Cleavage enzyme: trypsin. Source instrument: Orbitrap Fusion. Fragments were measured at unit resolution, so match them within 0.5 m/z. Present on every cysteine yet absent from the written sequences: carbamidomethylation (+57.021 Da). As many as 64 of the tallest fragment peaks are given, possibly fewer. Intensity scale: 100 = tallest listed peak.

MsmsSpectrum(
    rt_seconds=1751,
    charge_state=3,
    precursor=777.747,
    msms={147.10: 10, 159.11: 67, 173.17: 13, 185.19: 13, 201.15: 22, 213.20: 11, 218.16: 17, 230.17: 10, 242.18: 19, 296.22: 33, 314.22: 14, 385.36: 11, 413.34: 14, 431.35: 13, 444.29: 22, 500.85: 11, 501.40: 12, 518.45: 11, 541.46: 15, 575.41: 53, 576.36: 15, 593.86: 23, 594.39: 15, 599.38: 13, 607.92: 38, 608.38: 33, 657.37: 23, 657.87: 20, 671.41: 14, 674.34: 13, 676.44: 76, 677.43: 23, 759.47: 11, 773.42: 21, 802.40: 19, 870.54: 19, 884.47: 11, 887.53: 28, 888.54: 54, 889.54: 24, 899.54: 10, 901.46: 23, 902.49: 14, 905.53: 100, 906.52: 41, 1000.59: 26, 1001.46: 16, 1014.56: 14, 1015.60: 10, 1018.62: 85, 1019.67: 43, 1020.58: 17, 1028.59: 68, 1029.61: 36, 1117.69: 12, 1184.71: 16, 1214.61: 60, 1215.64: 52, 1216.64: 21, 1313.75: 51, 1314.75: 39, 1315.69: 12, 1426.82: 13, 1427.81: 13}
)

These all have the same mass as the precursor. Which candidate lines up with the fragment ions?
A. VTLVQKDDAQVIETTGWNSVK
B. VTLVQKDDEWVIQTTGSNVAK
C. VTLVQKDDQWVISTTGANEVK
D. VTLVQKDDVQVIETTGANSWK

(B)

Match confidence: very strong, 99%
Peak annotations: y1 (147.10); imm(W) (159.11); a2 (173.17); b2 (201.15); y2 (218.16); b3-H2O (296.22); b3 (314.22); a4 (385.36); b4 (413.34); y4 (431.35); y10-H2O^2+ (500.85); y5 (518.45); b5 (541.46); y6 (575.41); y6 M+1 (576.36); b10^2+ (607.92); b11^2+ (657.37); y7 (676.44); y7 M+1 (677.43); y8-H2O (759.47); y9-NH3 (888.54); y9-NH3 M+1 (889.54); b8 (899.54); y9 (905.53); y9 M+1 (906.52); y10 (1018.62); y10 M+1 (1019.67); b9 (1028.59); b9 M+1 (1029.61); y11 (1117.69); b10 (1214.61); b10 M+1 (1215.64); b11 (1313.75); b11 M+1 (1314.75); b12 (1426.82); b12 M+1 (1427.81)